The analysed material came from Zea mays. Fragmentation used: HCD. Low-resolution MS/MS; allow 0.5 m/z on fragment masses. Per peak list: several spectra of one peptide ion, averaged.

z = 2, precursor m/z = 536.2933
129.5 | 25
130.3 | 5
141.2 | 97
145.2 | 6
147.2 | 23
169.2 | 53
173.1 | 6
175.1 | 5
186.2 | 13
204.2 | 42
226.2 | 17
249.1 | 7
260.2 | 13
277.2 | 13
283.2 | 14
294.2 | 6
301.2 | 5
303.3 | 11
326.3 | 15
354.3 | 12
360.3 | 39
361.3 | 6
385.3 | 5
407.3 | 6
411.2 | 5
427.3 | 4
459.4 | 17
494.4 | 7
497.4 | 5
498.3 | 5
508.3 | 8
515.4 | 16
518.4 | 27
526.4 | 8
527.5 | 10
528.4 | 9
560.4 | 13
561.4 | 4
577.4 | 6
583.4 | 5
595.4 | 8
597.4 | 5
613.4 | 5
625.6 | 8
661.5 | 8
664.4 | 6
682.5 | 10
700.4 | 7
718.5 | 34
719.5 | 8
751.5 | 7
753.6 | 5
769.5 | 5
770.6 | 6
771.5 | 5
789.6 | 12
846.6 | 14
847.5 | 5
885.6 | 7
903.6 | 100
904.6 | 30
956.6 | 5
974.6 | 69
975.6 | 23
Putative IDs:
1. PAGGAGTTVGVGK (prob. 99%)
Mods: none
Chemical formula: C45H78N14O16
Theoretical neutral mass: 1070.5720 Da
Backbone bonds with an ion: 12 of 12
Ions assigned:
141.2 a2+
147.2 y1+
169.2 b2+
186.2 y2-H2O+
204.2 y2+
226.2 b3+
283.2 b4+
303.3 y3+
326.3 a5+
354.3 b5+
360.3 y4+
361.3 y4+ iso1
411.2 b6+
459.4 y5+
494.4 b7-H2O+
527.5 precursor-H2O++
560.4 y6+
561.4 y6+ iso1
595.4 b8-H2O+
613.4 b8+
661.5 y7+
700.4 y8-H2O+
718.5 y8+
719.5 y8+ iso1
751.5 b10-H2O+
769.5 b10+
789.6 y9+
846.6 y10+
847.5 y10+ iso1
885.6 y11-H2O+
903.6 y11+
904.6 y11+ iso1
956.6 y12-H2O+
974.6 y12+
975.6 y12+ iso1